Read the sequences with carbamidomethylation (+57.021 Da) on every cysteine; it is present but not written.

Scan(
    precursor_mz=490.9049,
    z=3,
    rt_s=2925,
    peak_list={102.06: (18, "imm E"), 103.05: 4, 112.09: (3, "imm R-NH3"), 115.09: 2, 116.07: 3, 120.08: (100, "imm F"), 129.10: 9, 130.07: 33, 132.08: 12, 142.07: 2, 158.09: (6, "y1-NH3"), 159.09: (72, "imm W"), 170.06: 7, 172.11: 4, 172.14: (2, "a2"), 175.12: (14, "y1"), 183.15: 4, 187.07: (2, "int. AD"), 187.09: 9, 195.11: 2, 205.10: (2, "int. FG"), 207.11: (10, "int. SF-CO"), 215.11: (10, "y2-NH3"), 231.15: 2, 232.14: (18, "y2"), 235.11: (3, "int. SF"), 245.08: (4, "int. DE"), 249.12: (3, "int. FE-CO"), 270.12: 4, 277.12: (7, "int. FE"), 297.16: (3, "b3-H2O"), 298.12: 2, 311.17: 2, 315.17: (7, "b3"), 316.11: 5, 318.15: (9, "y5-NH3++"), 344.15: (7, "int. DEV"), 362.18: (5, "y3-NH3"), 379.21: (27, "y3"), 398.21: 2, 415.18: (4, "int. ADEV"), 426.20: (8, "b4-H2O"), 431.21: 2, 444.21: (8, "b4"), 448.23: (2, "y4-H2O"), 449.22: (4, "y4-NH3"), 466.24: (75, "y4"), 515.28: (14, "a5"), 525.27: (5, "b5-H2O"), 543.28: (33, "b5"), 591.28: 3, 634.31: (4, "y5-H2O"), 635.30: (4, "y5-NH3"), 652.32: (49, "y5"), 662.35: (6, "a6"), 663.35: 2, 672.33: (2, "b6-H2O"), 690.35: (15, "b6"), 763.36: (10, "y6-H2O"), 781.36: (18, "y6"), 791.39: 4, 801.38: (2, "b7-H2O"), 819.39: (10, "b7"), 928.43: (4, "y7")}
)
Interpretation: KADEVFEWSFGR
Confidence: 99%
Mods: none | Calculated mass: 1469.6939 Da | Error: -0.7 ppm | Bond coverage: 9 of 11 | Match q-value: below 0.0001

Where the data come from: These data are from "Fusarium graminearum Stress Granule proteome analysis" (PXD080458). Material from Fusarium graminearum was analysed. Sample details: extract: stress granule-enriched fraction. Peptides were produced with trypsin as the protease. Run on Q Exactive.